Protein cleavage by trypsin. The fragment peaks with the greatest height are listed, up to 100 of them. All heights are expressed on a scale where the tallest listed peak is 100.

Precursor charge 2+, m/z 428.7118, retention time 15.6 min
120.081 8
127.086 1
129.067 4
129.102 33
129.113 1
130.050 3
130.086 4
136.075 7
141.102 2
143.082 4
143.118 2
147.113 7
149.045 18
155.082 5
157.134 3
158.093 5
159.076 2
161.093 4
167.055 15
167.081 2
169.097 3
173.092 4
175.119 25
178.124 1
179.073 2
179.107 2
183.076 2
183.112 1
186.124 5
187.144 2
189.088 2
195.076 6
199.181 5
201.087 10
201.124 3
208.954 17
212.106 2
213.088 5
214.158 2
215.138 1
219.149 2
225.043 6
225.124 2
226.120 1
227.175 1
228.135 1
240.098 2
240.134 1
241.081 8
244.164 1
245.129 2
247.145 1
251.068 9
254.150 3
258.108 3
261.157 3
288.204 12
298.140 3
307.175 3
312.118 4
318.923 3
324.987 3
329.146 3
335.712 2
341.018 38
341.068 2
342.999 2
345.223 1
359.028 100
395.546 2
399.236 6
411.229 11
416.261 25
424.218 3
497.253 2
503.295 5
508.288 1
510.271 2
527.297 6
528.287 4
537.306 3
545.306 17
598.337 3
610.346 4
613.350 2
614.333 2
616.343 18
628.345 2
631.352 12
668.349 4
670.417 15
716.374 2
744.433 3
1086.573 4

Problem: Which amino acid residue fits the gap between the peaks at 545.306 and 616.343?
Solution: The gap amounts to 71.037; the matching residue is alanine (A) at residue mass 71.037.

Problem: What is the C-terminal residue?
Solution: Residue: arginine (R).

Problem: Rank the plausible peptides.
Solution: [-17.0265]-QEAEQLR
Confidence: almost certain, 99%

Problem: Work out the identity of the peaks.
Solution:
175.119  y1 +R
288.204  y2 +L
416.261  y3 +Q
545.306  y4 +E
616.343  y5 +A
241.081  b2 +[-17.0265]-QE
312.118  b3 +A
158.093  y1-NH3
399.236  y3-NH3
527.297  y4-H2O
213.088  a2
329.146  int AEQ
129.113  Imm-R

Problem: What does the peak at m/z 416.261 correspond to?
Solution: It is y3 at m/z 416.261: the last 3 residues (QLR), charge 1+.

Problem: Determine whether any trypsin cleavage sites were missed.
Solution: The peptide contains none.

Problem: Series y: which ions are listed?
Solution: y1, y2, y3, y4 and y5.